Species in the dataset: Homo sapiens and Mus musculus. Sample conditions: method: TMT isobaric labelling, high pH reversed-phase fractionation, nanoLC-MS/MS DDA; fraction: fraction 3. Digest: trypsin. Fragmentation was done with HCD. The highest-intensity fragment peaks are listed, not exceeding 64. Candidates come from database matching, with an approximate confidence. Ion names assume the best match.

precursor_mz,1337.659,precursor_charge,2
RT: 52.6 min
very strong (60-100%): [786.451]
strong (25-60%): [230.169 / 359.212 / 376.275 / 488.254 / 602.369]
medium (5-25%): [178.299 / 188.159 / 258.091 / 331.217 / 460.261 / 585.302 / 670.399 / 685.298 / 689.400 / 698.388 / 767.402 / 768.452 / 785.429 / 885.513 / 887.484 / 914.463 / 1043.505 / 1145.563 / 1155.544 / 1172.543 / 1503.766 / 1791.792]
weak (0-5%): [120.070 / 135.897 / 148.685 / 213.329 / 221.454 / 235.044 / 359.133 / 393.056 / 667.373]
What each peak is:
376.275	y_1
602.369	y_3
689.400	y_4
786.451	y_5
885.513	y_6
359.212	b_1
488.254	b_2
585.302	b_3
698.388	b_4
785.429	b_5
914.463	b_6
1043.505	b_7
1172.543	b_8
331.217	a_1
460.261	a_2
670.399	a_4
258.091	internal PC(cam)
685.298	internal PLSEEE
230.169	tag ion
Putative IDs: {"(tmt)-EEPLSEEEPC(cam)TSTAVPSPEK(tmt)": 0.99}
PTMs: a TMT 6/10/11-plex tag on the N-terminus, carbamidomethylation on C10 and a TMT 6/10/11-plex tag on K20; Formula: C108[13C]8H186N24[15N]2O43S; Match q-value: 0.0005; Species: Mus musculus; Order not shown by the fragments: P9-A14, P18-E19